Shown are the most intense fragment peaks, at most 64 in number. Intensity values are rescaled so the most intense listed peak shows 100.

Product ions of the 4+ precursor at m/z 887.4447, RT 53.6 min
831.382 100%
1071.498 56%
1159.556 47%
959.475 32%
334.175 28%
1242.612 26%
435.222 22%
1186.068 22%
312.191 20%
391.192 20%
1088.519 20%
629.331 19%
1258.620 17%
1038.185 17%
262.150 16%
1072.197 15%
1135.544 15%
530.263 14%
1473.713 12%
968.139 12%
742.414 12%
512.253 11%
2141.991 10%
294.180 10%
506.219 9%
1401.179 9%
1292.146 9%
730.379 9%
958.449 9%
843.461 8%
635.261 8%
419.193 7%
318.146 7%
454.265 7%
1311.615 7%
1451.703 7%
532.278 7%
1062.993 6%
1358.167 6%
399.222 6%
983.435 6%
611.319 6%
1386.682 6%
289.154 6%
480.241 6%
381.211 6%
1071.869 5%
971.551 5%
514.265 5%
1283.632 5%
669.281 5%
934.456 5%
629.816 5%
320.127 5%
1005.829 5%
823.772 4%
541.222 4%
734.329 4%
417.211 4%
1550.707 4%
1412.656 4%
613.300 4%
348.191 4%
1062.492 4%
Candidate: SFVTPLTSMVITKPEGQEQSQVAEKPVEDESR
Confidence: very strong
Close rivals: n/a
Modified residues: none | Share of listed intensity explained: 88% | Cleavages seen: 23 of 31 | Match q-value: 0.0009 | Neutral mass: 3545.750 Da | Termini: one end was not made by the enzyme | Order taken from the database: S1-V3, S8-M9, P14-E15, G16-Q19, S31-R32
Explained peaks:
* 262.15 = y2
* 294.18 = int TPL-H2O
* 312.19 = int TPL
* 318.15 = int SMV
* 320.13 = int TSM
* 334.18 = b3
* 348.19 = int FVT
* 391.19 = y3
* 399.22 = int PLTS
* 417.21 = b4-H2O
* 419.19 = int TSMV
* 435.22 = b4
* 454.27 = int EKPV
* 480.24 = y8^2
* 506.22 = y4
* 514.27 = b5-H2O
* 530.26 = int PLTSM
* 532.28 = b5
* 541.22 = int PEGQE
* 629.33 = int PLTSMV
* 629.82 = y11^2
* 635.26 = y5
* 669.28 = int PEGQEQ
* 734.33 = y6
* 831.38 = y7
* 934.46 = y25^3
* 958.45 = y17^2
* 959.48 = y8
* 968.14 = y26^3
* 1005.83 = y27^3
* 1038.19 = y28^3
* 1062.49 = y19-H2O^2
* 1062.99 = y19-NH3^2
* 1071.50 = y19^2
* 1071.87 = y29^3
* 1072.20 = y29^3 M+1
* 1088.52 = y9
* 1135.54 = y20^2
* 1159.56 = y10
* 1186.07 = y21^2
* 1242.61 = y22^2
* 1258.62 = y11
* 1283.63 = y23-NH3^2
* 1292.15 = y23^2
* 1386.68 = y12
* 1401.18 = y25^2
* 1451.70 = y26^2
* 1473.71 = y13
* 2141.99 = y19

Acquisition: Organism of origin: Bos taurus. Sample details: strain: TBL20 (BL20 infected with Theileria annulata Hissar); material: extracellular vesicles from culture supernatant; treatment: Theileria annulata infection; time: 12 hours conditioning; medium: RPMI with 20% EV-depleted fetal calf serum; extract: ultracentrifugation EV pellet, tryptic digest. Enzyme: trypsin. The measurements were made on Q Exactive.